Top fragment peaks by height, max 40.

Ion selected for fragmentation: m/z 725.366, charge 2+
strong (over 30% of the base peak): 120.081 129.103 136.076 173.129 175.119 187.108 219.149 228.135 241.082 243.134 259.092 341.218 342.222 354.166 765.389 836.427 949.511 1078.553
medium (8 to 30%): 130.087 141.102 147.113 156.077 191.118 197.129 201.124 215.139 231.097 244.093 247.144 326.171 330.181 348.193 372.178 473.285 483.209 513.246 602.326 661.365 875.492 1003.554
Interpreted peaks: {"y1 +R": 175.119, "y4 +QVA": 473.285, "y5 +E": 602.326, "y6 +Y": 765.389, "y7 +A": 836.427, "y8 +L": 949.511, "y9 +E": 1078.553, "b2 +EE": 259.092, "b3 +I": 372.178, "b2-H2O": 241.082, "b3-H2O": 354.166, "b4-H2O": 483.209, "a2": 231.097, "internal-LAY": 348.193, "immonium Y": 136.076}
Leading candidate: EEIELAYEQVAR (prob. 99%)
Modifications: none
Theoretical neutral mass: 1448.7147 Da
Source protein: Chloride intracellular channel protein 1 (Clic1, Q9Z1Q5)
Position in protein: 227-238
Precursor neutral mass: 1448.717 Da
Peptide ends: one end was not made by the enzyme
Order taken from the database: Q9-A11

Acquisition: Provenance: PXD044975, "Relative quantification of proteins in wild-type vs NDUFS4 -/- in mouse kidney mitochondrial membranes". Sample from Mus musculus. Cleaved with trypsin. Fragment spectra were generated by HCD and measured on Q Exactive HF.